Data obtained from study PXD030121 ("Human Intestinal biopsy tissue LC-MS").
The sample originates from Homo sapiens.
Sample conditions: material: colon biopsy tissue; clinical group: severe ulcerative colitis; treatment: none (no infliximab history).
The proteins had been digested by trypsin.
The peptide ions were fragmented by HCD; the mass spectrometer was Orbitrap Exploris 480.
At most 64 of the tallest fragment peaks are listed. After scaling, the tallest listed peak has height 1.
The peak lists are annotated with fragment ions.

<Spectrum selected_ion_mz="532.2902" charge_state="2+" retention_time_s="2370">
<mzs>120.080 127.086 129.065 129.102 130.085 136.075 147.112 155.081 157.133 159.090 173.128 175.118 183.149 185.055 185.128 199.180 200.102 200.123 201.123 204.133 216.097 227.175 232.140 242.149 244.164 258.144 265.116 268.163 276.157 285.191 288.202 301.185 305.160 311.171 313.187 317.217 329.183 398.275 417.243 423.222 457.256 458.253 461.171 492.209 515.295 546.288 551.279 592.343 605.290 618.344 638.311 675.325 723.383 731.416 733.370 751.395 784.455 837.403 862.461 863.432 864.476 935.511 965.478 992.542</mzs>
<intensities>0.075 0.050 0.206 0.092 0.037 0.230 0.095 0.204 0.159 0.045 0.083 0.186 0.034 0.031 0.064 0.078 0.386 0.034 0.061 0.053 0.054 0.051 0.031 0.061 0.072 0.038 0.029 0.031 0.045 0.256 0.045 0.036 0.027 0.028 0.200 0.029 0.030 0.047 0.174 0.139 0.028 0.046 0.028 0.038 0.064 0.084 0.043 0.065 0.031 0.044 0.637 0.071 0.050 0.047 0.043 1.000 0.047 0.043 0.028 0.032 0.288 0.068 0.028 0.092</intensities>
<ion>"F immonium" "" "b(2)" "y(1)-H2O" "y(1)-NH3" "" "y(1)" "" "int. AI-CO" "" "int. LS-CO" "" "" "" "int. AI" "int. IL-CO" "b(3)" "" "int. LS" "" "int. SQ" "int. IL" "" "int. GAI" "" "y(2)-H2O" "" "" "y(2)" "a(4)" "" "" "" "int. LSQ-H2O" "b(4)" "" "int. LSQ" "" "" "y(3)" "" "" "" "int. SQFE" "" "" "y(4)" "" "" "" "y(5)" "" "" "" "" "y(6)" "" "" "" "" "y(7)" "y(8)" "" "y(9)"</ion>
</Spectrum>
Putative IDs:
* AGAILSQFEK - firm
PTMs: none; Calculated mass: 1062.5710 Da; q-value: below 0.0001; Source protein: Protein LZIC (LZIC, Q8WZA0); Residues the ladder does not order: none